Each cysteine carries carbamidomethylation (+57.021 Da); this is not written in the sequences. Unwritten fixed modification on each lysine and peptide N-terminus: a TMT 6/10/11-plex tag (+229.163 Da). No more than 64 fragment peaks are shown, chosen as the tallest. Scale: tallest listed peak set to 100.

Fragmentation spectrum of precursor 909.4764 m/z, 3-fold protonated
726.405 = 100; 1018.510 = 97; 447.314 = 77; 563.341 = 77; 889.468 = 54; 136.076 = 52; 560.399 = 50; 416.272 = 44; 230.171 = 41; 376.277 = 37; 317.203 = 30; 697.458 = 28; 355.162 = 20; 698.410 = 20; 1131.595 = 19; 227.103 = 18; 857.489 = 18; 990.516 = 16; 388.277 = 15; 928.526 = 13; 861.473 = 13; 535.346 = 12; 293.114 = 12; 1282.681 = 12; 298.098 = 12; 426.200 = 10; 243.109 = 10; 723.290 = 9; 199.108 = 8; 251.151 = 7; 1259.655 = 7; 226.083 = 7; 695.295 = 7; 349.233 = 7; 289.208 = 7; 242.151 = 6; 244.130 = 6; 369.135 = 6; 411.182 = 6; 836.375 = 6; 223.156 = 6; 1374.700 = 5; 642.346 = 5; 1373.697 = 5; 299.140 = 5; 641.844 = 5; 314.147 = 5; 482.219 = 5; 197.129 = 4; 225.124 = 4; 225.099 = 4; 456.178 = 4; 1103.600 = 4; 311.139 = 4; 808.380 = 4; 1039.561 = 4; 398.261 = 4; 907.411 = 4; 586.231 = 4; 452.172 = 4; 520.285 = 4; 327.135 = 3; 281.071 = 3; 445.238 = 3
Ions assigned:
immonium Y 136.08
internal PE-CO 199.11
internal HL-CO 223.16
internal PE 227.10
whole tag 230.17
internal IQ 242.15
internal QN 243.11
internal HL 251.15
a1 289.21
internal YE 293.11
internal CH 298.10
internal YY-CO 299.14
internal FY 311.14
internal QNA 314.15
b1 317.20
internal YY 327.14
y4^2 349.23
internal PEQ 355.16
internal ACH 369.14
y1 376.28
a2 388.28
b2-H2O 398.26
internal CHL 411.18
b2 416.27
internal APEQ 426.20
y2 447.31
internal YYE 456.18
internal ACHL 482.22
y7-NH3^2 520.29
a3 535.35
y3 560.40
b3 563.34
internal PEQAC 586.23
y9^2 641.84
y9^2+i 642.35
y4 697.46
a4 698.41
internal PEQACH 723.29
b4 726.41
y5 857.49
a5 861.47
b5 889.47
y6 928.53
a6 990.52
b6 1018.51
y7-NH3 1039.56
a7 1103.60
b7 1131.60
b8 1259.66
y9 1282.68
b9 1373.70
b9+i 1374.70
Peptide: SVFYYEIQNAPEQACHLAK (confidence 99%)
PTMs: only the fixed ones | Molecular formula: C118[13C]8H190N28[15N]2O35S | Intensity explained: 95% | Taxon: Mus musculus | Peptide ends: one end was not made by the enzyme | Residues whose order the peaks leave open: P11-Q13

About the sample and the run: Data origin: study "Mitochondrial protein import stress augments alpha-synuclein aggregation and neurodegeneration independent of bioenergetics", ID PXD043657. Derived from Mus musculus. Recorded for this sample: material: spinal cord, Triton X-100 insoluble fraction; extract: 0.5% Triton X-100 insoluble fraction. Proteolysis: trypsin. Instrument | Orbitrap Fusion Lumos.